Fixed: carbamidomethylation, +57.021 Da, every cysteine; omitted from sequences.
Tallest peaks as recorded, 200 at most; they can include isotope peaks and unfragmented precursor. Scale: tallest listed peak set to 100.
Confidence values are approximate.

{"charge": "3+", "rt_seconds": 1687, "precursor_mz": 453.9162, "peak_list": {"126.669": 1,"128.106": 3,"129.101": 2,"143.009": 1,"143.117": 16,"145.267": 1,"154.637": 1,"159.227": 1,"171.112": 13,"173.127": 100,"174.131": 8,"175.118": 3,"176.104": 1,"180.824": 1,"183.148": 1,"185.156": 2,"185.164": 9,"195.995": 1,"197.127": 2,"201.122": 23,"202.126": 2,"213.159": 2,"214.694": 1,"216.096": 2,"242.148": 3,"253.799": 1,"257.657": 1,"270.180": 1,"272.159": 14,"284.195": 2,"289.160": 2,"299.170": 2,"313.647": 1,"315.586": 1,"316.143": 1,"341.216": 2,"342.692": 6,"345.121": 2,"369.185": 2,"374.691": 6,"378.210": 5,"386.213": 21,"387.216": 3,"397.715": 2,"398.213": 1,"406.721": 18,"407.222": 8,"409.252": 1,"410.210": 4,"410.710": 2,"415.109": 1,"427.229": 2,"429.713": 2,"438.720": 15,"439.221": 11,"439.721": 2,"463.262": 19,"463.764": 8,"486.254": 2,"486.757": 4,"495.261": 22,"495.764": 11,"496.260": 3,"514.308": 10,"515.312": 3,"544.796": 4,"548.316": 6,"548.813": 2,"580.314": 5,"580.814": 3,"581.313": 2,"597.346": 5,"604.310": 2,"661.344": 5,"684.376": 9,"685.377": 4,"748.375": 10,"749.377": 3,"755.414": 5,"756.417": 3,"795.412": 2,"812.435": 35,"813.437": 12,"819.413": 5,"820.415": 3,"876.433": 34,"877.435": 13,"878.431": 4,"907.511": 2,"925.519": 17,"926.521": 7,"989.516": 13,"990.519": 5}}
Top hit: SIAVIGASM(+15.99)KPNR - medium; else SIAVLGASM(+15.99)KPNR - very low
The I/L forms fit the peaks equally well.
Identified fragments, taking the likeliest candidate: 175.118 y1 +R; 289.160 y2 +N; 386.213 y3 +P; 514.308 y4 +K; 257.657 y4^2; 661.344 y5 +M(+15.99); 748.375 y6 +S; 374.691 y6^2; 819.413 y7 +A; 410.210 y7^2; 876.433 y8 +G; 438.720 y8^2; 989.516 y9 +I; 495.261 y9^2; 544.796 y10^2 +V; 580.314 y11^2 +A; 201.122 b2 +SI; 272.159 b3 +A; 369.185 y3-17; 597.346 y5-64; 684.376 y6-64; 342.692 y6-64^2; 755.414 y7-64; 378.210 y7-64^2; 812.435 y8-64; 406.721 y8-64^2; 429.713 y8-18^2; 925.519 y9-64; 463.262 y9-64^2; 486.254 y9-18^2; 548.316 y11-64^2; 173.127 a2; 143.117 internal-AV-28; 171.112 internal-AV; 185.164 internal-VI-28; 213.159 internal-VI; 216.096 internal-GAS; 242.148 internal-IGA; 270.180 internal-VIG; 284.195 internal-IAV; 341.216 internal-AVIG; 174.131 a2 isotope; 202.126 b2 isotope; 387.216 y3 isotope; 407.222 y8-64^2 isotope; 410.710 y7^2 isotope; 439.221 y8^2 isotope; 439.721 y8^2 2nd isotope; 463.764 y9-64^2 isotope; 495.764 y9^2 isotope; 515.312 y4 isotope; 548.813 y11-64^2 isotope; 580.814 y11^2 isotope; 581.313 y11^2 2nd isotope; 685.377 y6-64 isotope; 749.377 y6 isotope; 756.417 y7-64 isotope; 813.437 y8-64 isotope; 820.415 y7 isotope; 877.435 y8 isotope; 878.431 y8 2nd isotope; 926.521 y9-64 isotope; 990.519 y9 isotope

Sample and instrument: Cleaved with trypsin. Instrument: Orbitrap Fusion Lumos; fragmentation: HCD.